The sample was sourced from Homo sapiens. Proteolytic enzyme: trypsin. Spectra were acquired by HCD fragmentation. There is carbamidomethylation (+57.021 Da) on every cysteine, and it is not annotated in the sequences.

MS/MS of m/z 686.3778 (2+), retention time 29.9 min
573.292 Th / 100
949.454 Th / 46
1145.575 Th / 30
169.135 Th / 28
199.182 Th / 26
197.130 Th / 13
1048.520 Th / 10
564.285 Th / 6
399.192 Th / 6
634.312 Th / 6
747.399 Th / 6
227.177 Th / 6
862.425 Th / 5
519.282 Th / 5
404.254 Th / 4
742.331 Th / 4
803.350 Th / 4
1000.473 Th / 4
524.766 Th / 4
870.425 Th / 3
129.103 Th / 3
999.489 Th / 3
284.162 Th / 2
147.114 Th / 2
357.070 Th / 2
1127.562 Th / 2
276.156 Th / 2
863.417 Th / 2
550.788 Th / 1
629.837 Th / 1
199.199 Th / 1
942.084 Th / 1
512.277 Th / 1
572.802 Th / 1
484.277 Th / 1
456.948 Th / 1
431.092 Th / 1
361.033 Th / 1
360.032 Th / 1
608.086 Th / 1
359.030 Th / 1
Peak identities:
| m/z | ion |
|---|---|
| 147.114 | y1 |
| 276.156 | y2 |
| 404.254 | y3 |
| 519.282 | y4 |
| 634.312 | y5 |
| 747.399 | y6 |
| 862.425 | y7 |
| 949.454 | y8 |
| 1048.520 | y9 |
| 524.766 | y9++ |
| 1145.575 | y10 |
| 573.292 | y10++ |
| 629.837 | y11++ |
| 227.177 | b2 |
| 129.103 | y1-H2O |
| 1127.562 | y10-H2O |
| 564.285 | y10-H2O++ |
| 199.182 | a2 |
| 169.135 | internal-PV-CO |
| 197.130 | internal-PV |
| 284.162 | internal-PVS |
| 399.192 | internal-PVSD |
| 512.277 | internal-PVSDI |
Putative peptide: LIPVSDIN(deam)DKEK (confidence 0.99)
Mods: deamidation on N8
Formula: C60H102N14O22
Matched intensity: 90%
Cleavages seen: 11 of 11
Protein's organism: Homo sapiens